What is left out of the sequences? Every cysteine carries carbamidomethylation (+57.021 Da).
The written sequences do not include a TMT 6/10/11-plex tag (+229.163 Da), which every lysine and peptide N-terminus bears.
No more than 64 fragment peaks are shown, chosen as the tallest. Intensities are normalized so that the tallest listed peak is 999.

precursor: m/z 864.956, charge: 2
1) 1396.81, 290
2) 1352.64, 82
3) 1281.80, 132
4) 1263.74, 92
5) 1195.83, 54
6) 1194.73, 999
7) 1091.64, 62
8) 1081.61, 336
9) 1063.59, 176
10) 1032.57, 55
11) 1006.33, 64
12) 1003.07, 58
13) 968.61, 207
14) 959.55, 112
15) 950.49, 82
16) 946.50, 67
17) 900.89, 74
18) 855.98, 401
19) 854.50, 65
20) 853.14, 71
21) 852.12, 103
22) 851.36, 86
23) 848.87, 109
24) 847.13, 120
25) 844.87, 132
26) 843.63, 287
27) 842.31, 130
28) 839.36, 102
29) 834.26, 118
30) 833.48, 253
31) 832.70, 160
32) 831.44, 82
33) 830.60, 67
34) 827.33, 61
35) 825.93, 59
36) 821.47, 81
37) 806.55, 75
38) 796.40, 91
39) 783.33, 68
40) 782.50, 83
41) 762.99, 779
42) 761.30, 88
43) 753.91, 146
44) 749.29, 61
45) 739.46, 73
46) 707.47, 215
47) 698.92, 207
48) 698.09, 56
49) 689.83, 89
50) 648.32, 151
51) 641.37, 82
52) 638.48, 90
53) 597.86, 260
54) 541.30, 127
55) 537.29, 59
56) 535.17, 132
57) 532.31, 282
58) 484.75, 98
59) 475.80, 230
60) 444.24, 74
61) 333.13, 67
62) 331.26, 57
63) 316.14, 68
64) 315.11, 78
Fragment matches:
- y2-H2O, 315.11
- y2, 333.13
- b8++, 484.75
- y4, 535.17
- b3, 537.29
- b9++, 541.30
- b10++, 597.86
- b4, 638.48
- b11++, 641.37
- y5, 648.32
- b12++, 698.92
- b5, 739.46
- y6, 761.30
- b13++, 762.99
- b6, 796.40
- prec-H2O++, 855.98
- b8-H2O, 950.49
- b8, 968.61
- b9-H2O, 1063.59
- b9, 1081.61
- y10, 1091.64
- b10, 1194.73
- b10 isotope, 1195.83
- b11-H2O, 1263.74
- b11, 1281.80
- b12, 1396.81
Likeliest peptide: HGLTTGATLISDQW
Estimated probability: 0.99
Modifications: only the fixed ones
Formula: C74[13C]4H122N19[15N]O24
Monoisotopic mass: 1727.9045 Da
Species: Rattus norvegicus
Neutral mass: 1727.897 Da

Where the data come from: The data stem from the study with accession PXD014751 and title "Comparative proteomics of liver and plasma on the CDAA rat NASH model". The sample comes from Rattus norvegicus. Recorded for this sample: strain: Han Wistar (RjHan:WI); time: 12 weeks on diet; diet: CDAA and CSAA animals mixed in one TMT plex. Proteins were digested with trypsin. Fragmentation by CID; spectra measured on Orbitrap Fusion Lumos. Fragment m/z values are accurate only to about 0.5.